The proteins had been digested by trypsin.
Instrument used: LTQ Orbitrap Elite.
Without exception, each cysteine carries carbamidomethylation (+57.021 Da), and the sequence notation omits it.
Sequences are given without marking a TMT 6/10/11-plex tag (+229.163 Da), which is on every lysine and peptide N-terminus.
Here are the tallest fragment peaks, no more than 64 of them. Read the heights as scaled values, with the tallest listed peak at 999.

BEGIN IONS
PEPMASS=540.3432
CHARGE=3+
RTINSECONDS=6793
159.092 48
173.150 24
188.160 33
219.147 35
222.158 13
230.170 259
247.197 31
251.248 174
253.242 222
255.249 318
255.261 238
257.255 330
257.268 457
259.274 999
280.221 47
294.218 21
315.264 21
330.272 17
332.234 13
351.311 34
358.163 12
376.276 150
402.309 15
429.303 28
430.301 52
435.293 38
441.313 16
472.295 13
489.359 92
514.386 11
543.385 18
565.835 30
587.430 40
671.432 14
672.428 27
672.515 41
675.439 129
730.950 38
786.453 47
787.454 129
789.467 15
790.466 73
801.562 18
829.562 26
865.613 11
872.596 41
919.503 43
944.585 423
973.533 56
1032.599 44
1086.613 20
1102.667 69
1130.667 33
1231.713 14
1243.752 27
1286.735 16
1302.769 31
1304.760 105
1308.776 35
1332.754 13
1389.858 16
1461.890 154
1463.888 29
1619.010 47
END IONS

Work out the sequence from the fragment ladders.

Since the precursor at m/z 540.3432 has charge 3+, its neutral mass is 1618.008 Da.

y ladder, starting at 19.018 for water plus a proton, read from the C-terminus:
y1 376.276: +357.258 = K(+229.16)
y2 489.359: +113.083 = L/I
y3 675.439: +186.080 = W
y4 790.466: +115.027 = D
y5 919.503: +129.037 = E
y6 1032.599: +113.096 = L/I
Spacing between the final y ion and MH+: 586.42 = K(+229.16) with the terminal +229.16

b-ion ladder, read starting at the N-terminus, from a single proton (1.007):
b1 587.430: +586.423 = K(+229.16) with the terminal +229.16
b3 829.562: +242.132 = possibly E + L/I
b4 944.585: +115.023 = D
b5 1130.667: +186.082 = W
b6 1243.752: +113.085 = L/I
From the final b ion to the whole peptide (MH+ minus water): 357.25 = K(+229.16)

It matches KIEDWIK, which is 1618.006 Da by calculation. The masses do not tell L from I, so that choice is not read from the ladders.

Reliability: 98%
Ions assigned:
  159.092 immonium W
  230.170 whole tag
  294.218 b1²⁺
  358.163 int. IED
  376.276 y1
  489.359 y2
  565.835 b5²⁺
  587.430 b1
  672.515 a2
  675.439 y3
  790.466 y4
  801.562 a3
  829.562 b3
  919.503 y5
  944.585 b4
  1032.599 y6
  1102.667 a5
  1130.667 b5
  1243.752 b6
  1619.010 p